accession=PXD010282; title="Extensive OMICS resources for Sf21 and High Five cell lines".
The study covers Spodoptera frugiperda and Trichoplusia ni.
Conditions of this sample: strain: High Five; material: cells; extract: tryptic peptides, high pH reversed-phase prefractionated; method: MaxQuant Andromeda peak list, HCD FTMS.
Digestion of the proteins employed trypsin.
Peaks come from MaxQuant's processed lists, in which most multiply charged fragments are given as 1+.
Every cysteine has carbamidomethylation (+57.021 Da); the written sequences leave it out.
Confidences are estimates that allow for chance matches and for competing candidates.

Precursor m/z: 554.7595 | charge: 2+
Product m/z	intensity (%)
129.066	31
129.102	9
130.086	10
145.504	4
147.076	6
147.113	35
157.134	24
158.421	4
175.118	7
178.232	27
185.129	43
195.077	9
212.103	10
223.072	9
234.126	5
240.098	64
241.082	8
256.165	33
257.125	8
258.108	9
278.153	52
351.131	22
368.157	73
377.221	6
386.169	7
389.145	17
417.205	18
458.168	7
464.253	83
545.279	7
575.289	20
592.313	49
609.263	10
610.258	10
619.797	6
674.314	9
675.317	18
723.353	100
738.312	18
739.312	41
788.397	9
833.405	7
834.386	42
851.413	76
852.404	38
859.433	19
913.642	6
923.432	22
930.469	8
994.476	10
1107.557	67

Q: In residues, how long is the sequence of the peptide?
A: It has 9 residues.

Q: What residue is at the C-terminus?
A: K, that is, lysine.

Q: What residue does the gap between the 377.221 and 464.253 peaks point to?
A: The residue matching the gap of 87.032 is serine (S), residue mass 87.032.

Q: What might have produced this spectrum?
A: EQQMQSVMK, confident, 99%

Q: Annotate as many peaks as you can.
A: 129.102: y(1)-H2O, 130.086: y(1)-NH3, 147.113: y(1), 240.098: b(2)-H2O, 241.082: b(2)-NH3, 257.125: int(QQ), 258.108: b(2), 278.153: y(2), 368.157: b(3)-H2O, 377.221: y(3), 386.169: b(3), 417.205: y(7)-H2O^2, 464.253: y(4), 575.289: y(5)-NH3, 592.313: y(5), 723.353: y(6), 833.405: y(7)-H2O, 834.386: y(7)-NH3, 851.413: y(7)

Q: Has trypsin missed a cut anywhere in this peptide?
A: Zero missed sites.

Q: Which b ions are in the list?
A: b2 and b3.